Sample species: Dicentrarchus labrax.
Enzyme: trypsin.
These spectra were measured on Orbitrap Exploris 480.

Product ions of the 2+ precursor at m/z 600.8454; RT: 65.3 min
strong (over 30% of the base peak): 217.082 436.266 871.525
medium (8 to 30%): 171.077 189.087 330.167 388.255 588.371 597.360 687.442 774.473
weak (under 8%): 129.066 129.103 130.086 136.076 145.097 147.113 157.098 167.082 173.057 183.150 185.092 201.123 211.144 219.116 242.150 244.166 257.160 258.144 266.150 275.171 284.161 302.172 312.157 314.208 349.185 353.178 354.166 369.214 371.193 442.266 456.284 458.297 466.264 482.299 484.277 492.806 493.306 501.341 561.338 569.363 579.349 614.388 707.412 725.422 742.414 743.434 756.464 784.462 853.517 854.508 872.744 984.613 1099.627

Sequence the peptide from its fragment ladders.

In neutral form, the 2+ precursor at m/z 600.8454 has a mass of 1199.676 Da.

Reading from the C-terminal end, the y series starts at water plus a proton (19.018):
y1 147.113: +128.095 = K
y2 275.171: +128.058 = Q
y3 388.255: +113.084 = L/I
y4 501.341: +113.086 = L/I
y5 588.371: +87.030 = S
y6 687.442: +99.071 = V
y7 774.473: +87.031 = S
y8 871.525: +97.052 = P
y9 984.613: +113.088 = L/I
y10 1099.627: +115.014 = D
Step from the last y ion to MH+: 101.06 = T

b ions in order from the N-terminus, measured from a proton (1.007):
b2 217.082: +216.075 = a gap, perhaps D + T, or E + S
b3 330.167: +113.085 = L/I

The peptide in the match is TDLPSVSLLQK, at 1199.676 Da by calculation. The masses do not tell L from I, so that choice is not read from the ladders.

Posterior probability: 99%
Annotation:
* 871.525 = y8
* 217.082 = b2
* 436.266 = y8++
* 774.473 = y7
* 588.371 = y5
* 189.087 = a2
* 687.442 = y6
* 388.255 = y3
* 330.167 = b3
* 597.360 = PSVSLL internal
* 284.161 = PSV internal
* 129.103 = y1-H2O
* 147.113 = y1
* 185.092 = PS internal
* 984.613 = y9
* 484.277 = PSVSL internal
* 275.171 = y2
* 493.306 = y9++ isotope
* 266.150 = PSV-H2O internal
* 258.144 = y2-NH3
* 492.806 = y9++
* 853.517 = y8-H2O
* 501.341 = y4
* 854.508 = y8-NH3
* 371.193 = PSVS internal
* 242.150 = LQ internal
* 157.098 = PS-CO internal
* 183.150 = LP-CO internal
* 756.464 = y7-H2O
* 312.157 = b3-H2O
* 201.123 = SL internal
* 167.082 = PS-H2O internal
* 211.144 = LP internal
* 130.086 = y1-NH3
* 1099.627 = y10
* 257.160 = y2-H2O
* 314.208 = SLL internal
* 302.172 = a3
* 442.266 = SLLQ internal